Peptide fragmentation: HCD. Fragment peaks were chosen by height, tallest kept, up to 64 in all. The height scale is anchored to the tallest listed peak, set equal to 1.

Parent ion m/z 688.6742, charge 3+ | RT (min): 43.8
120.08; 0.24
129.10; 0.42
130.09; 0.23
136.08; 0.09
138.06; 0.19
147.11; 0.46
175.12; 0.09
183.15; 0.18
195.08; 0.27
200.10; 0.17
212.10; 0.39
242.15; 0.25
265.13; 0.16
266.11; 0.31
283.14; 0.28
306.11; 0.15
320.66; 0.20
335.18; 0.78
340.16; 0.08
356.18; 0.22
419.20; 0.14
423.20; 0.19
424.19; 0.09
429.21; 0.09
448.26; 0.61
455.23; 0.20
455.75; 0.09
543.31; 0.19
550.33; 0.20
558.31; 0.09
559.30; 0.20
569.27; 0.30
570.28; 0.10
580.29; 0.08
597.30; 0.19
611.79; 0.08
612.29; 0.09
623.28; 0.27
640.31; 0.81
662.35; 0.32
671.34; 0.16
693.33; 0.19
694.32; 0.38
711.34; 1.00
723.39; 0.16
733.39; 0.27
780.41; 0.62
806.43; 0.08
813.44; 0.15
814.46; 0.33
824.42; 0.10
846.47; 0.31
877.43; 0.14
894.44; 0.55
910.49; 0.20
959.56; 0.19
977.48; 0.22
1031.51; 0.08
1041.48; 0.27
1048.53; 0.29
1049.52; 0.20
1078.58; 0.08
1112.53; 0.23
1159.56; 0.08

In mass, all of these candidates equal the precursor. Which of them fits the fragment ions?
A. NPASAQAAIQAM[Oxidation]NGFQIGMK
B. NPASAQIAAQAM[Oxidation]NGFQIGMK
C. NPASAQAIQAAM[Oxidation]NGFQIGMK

Option: A; peptide: NPASAQAAIQAM[Oxidation]NGFQIGMK. Matched b and y fragment ions: 14 for A, 12 for B and 12 for C.

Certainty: 0.99
Annotation:
ion	m/z
y1	147.11
y3	335.18
y4	448.26
y6	723.39
y7	780.41
y8	894.44
y9	1041.48
y10	1112.53
b2	212.10
b3	283.14
b6	569.27
b7	640.31
b8	711.34
b9	824.42
y1-H2O	129.10
y1-NH3	130.09
y5-NH3	559.30
y8-NH3	877.43
y9-CH4SO	977.48
y11-NH3^2	612.29
b2-NH3	195.08
b3-H2O	265.13
b3-NH3	266.11
b5-H2O	423.20
b5-NH3	424.19
b7-NH3	623.28
b8-H2O	693.33
b8-NH3	694.32
int. AQ	200.10
int. IQ	242.15
int. PASAQ	455.23
immonium F	120.08